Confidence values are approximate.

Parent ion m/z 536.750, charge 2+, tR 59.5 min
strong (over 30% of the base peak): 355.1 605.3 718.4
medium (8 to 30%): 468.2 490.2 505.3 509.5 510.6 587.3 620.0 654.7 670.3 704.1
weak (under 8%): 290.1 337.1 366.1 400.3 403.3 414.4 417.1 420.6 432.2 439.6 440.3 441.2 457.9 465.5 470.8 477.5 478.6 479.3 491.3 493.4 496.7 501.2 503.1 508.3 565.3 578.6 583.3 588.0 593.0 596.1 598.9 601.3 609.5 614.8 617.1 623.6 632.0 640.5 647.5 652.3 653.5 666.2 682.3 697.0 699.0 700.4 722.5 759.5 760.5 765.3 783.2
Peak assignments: y2 +DR at 290.1, y3 +L at 403.3, y4 +S at 490.2, y5 +D at 605.3, y6 +L at 718.4, b2 +[+27.9949]-YY at 355.1, b3 +L at 468.2, b4 +D at 583.3, b5 +S at 670.3, y5-H2O at 587.3, b2-H2O at 337.1, b4-H2O at 565.3, b5-H2O at 652.3, y4 M+1 at 491.3
Candidate sequences:
  [+27.9949]-YYLDSLDR [0.80]
Neutral mass: 1071.485 Da

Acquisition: Species listed for the study: Mus musculus and Rattus norvegicus. Recorded for this sample: material: brain membrane fraction; treatment: affinity purification with anti-GBRA1; method: Orbitrap Elite, CID top10. The enzyme used for digestion was trypsin. The data were collected using CID fragmentation. Fragments were measured at unit resolution, so match them within 0.5 m/z.